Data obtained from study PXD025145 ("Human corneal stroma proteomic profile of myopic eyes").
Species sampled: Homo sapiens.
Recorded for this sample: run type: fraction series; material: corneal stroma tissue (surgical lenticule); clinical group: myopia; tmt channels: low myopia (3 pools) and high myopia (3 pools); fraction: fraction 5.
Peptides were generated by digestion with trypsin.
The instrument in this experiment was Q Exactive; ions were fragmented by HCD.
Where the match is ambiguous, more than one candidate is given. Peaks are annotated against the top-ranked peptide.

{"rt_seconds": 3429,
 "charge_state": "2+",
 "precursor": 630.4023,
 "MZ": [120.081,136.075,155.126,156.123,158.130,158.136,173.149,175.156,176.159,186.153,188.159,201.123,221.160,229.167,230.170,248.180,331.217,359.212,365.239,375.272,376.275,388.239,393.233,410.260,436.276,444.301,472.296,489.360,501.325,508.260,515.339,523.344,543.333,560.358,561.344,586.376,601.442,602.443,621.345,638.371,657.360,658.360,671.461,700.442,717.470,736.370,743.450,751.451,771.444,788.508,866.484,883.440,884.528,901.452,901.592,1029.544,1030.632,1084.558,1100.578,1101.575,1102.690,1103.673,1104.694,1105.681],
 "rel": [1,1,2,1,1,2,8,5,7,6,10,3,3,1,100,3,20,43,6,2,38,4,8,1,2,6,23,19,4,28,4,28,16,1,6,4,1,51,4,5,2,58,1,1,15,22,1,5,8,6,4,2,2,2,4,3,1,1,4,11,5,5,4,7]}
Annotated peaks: tag ion at 230.170 | b4+ at 658.360 | y3+ at 602.443 | b1+ at 359.212 | y1+ at 376.275 | b2+ at 472.296 | a1+ at 331.217 | y2+ at 489.360 | b3+ at 543.333 | y4+ at 717.470 | b5+ at 771.444 | a2+ at 444.301 | y5+ at 788.508 | a3+ at 515.339 | y6+ at 901.592 | b6+ at 884.528 | y4-NH3+ at 700.442 | a5+ at 743.450
Candidate: [+229.1629]-ELAN[+0.9840]ILK[+229.1629]
How sure: almost certain
Modified residues: a TMT 6/10/11-plex tag on the N-terminus, deamidation on N4 and a TMT 6/10/11-plex tag on K7; Calculated mass: 1258.7902 Da; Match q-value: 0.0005; Measured neutral mass: 1258.790 Da; Stretches of unproven order: none